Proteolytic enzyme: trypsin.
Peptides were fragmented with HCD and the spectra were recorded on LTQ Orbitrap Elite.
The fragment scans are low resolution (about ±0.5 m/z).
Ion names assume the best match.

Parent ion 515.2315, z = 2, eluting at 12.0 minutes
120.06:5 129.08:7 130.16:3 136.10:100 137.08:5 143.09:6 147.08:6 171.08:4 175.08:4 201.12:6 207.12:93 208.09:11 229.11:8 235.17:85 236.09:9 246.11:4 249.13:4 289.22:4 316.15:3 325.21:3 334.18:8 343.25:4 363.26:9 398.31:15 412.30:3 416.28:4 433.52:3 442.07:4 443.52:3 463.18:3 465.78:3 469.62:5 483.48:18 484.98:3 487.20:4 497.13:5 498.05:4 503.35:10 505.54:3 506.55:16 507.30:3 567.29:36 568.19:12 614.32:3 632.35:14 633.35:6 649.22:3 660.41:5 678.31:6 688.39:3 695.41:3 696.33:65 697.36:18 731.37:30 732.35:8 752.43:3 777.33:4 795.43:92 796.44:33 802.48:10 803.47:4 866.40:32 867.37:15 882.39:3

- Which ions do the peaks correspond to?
  y1 +K (147.08), y3 +TD (363.26), y5 +GM(+15.99) (567.29), y6 +E (696.33), y7 +V (795.43), y7²⁺ (398.31), y8 +A (866.40), b2 +YA (235.17), b3 +V (334.18), b4 +E (463.18), y6-H2O (678.31), y7-H2O (777.33), b3-H2O (316.15), b6-H2O (649.22), a2 (207.12), precursor-H2O²⁺ (506.55), y5 13C (568.19), y6 13C (697.36), y7 13C (796.44), y8 13C (867.37)

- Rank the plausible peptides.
  1. YAVEGM(+15.99)TDK - near certain, 99%